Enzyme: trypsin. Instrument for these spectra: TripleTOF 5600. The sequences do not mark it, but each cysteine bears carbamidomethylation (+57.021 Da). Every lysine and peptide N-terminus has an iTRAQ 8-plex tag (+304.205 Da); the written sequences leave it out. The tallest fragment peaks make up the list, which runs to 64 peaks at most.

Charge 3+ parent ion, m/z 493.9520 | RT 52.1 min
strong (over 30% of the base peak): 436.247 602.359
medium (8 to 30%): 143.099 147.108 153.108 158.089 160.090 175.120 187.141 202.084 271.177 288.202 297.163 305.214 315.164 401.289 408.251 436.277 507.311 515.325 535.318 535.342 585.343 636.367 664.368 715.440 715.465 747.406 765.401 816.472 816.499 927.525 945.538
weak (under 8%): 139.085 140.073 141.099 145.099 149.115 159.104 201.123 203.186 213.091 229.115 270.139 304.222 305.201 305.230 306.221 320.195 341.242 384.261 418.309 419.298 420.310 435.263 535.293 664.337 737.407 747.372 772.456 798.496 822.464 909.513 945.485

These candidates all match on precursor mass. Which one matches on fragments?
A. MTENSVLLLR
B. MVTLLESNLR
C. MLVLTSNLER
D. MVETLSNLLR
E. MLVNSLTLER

D. Counting the matched b and y ions gives 4 for A, 6 for B, 2 for C, 12 for D and 2 for E.

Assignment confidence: near certain
Explained peaks: 436.25 (b1); 602.36 (y5); 535.32 (b2); 175.12 (y1); 664.37 (b3); 715.44 (y6); 747.41 (b4-H2O); 408.25 (a1); 816.50 (y7); 315.16 (internal LSN); 401.29 (y3); 515.33 (y4); 765.40 (b4); 945.54 (y8); 927.53 (y8-H2O); 271.18 (y2-NH3); 288.20 (y2); 636.37 (a3); 585.34 (y5-NH3); 305.21 (intact tag); 158.09 (y1-NH3); 229.12 (internal VE); 798.50 (y7-H2O); 201.12 (internal LS); 384.26 (y3-NH3)